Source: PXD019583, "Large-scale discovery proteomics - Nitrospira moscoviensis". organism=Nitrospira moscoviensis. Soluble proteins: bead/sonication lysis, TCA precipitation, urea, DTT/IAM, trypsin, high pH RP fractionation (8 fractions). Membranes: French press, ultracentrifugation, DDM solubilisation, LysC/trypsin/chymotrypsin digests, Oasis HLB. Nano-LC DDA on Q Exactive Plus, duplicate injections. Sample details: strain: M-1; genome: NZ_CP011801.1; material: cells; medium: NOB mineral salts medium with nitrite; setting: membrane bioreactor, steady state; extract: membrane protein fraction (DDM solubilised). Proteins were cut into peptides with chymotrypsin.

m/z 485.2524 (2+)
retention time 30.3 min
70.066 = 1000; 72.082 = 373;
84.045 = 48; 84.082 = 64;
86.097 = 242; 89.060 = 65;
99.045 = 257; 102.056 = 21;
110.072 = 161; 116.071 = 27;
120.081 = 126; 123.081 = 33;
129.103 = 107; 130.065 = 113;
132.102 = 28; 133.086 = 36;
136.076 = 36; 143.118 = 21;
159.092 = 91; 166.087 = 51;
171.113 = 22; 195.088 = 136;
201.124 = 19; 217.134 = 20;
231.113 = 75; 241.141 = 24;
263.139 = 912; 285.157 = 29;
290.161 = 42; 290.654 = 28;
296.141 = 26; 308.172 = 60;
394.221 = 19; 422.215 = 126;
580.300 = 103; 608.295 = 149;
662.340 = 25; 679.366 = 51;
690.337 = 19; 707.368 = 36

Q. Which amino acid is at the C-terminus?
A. Phenylalanine, F.

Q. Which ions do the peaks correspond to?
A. 166.087 y1, 263.139 y2, 195.088 b2, 308.172 b3, 422.215 b4, 608.295 b5, 707.368 b6, 290.161 b3-H2O, 296.141 b5-NH3++, 690.337 b6-NH3, 394.221 a4, 580.300 a5, 679.366 a6, 143.118 internal-GL-CO, 171.113 internal-GL, 285.157 internal-GLN, 70.066 immonium P, 72.082 immonium V, 86.097 immonium L/I, 110.072 immonium H, 120.081 immonium F, 159.092 immonium W

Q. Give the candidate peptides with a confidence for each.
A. HGLNWVPF (confident)

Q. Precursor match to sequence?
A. The calculated m/z is 485.2507, so the error is +3.5 ppm.

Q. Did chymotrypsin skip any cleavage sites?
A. 2 missed: after L3 and W5.

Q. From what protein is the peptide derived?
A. Rieske iron-sulfur protein (NITMOv2_4519, A0A0K2GIW0), residues 276 to 283.

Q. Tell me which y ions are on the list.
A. y1 and y2.